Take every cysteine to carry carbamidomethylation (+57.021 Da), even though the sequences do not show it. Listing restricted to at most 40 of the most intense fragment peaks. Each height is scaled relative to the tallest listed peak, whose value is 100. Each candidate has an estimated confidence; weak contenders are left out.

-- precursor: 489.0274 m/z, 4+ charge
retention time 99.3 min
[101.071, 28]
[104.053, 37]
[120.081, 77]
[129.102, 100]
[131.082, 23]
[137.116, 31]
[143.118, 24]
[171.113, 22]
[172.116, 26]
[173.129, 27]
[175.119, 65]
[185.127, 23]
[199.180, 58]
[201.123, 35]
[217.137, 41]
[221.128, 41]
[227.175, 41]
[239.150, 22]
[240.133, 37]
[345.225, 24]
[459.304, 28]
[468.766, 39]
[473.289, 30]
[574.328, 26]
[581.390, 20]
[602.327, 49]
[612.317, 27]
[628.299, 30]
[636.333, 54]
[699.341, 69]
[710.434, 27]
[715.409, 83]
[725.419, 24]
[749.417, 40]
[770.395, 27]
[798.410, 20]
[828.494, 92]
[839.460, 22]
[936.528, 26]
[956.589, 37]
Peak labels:
828.494: y7
715.409: y6
699.341: b7
175.119: y1
602.327: y5
956.589: y8
101.071: immonium Q
345.225: y3
131.082: a2
Suggested sequence: ASGRTPEAVQKLLEQGLR - fairly confident, 90%
Molecular formula: C83H145N27O27 | Calculated monoisotopic mass: 1952.0803 Da | Share of listed intensity explained: 30% | Bond coverage: 7 of 17 | Source protein: Fatty acid synthase (FASN, P49327) | Species: Homo sapiens | Precursor neutral mass: 1952.080 Da | Residues whose order the peaks leave open: A1-E7, A8-Q10, E14-Q15, G16-L17

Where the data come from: Sample organism: Homo sapiens. Sample details: material: breast tumour tissue (FFPE) spiked with super-SILAC mix. Proteins were subjected to digestion with trypsin. The fragments were produced by HCD.